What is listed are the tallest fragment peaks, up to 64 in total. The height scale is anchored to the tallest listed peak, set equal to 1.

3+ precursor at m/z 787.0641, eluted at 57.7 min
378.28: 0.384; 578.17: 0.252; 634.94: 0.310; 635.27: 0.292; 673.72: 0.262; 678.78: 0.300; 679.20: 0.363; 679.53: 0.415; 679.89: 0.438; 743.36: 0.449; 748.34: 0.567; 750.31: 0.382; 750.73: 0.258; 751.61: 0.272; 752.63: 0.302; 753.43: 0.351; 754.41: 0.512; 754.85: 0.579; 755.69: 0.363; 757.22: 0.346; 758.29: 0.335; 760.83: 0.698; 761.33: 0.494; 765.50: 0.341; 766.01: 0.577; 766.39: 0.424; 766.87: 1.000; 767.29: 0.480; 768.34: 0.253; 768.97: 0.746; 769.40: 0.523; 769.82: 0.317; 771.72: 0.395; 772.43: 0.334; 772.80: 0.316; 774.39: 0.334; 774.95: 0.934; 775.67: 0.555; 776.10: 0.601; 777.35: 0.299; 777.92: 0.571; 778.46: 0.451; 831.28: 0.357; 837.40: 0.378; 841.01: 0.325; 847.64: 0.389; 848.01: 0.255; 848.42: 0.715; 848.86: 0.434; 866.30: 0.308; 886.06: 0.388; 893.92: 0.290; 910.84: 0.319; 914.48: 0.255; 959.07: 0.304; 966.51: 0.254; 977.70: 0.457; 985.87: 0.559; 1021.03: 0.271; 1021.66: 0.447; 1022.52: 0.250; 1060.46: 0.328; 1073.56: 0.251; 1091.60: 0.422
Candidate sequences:
* GPGMERADLLDINGQIFAEQGK, probability 90%
Modifications: none; Formula: C101H163N29O34S; Intensity explained: 12%; Backbone bonds with an ion: 6 of 21; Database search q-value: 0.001; Observed mass: 2358.170 Da; Stretches of unproven order: G1-A7, D8-D11, G14-I16, A18-K22
Peak labels: 578.17 b11^2, 634.94 b12^2, 679.53 y6, 831.28 y15^2, 841.01 b16^2, 914.48 b17^2, 977.70 y9, 1073.56 y10-H2O, 1091.60 y10

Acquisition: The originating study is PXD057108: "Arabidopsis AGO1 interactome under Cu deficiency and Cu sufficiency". Sample species: Arabidopsis thaliana. The study searches for proteins interacting with ARGONAUTE 1 (AGO1) in Arabidopsis seedlings grown under copper deficiency or copper sufficiency. Twin-Strep-tagged AGO1 complexes from independent transgenic lines were affinity purified and identified by tandem MS, with a TST-GFP line as a control for nonspecific binding. Conditions of this sample: strain: Col-0; material: seedlings; time: 12 days growth; extract: Strep-Tactin affinity purification of TST-AGO1 complexes. The digesting enzyme was trypsin. MS instrument: Orbitrap Fusion | fragmentation: CID. Expect fragment mass errors of up to 0.5 m/z.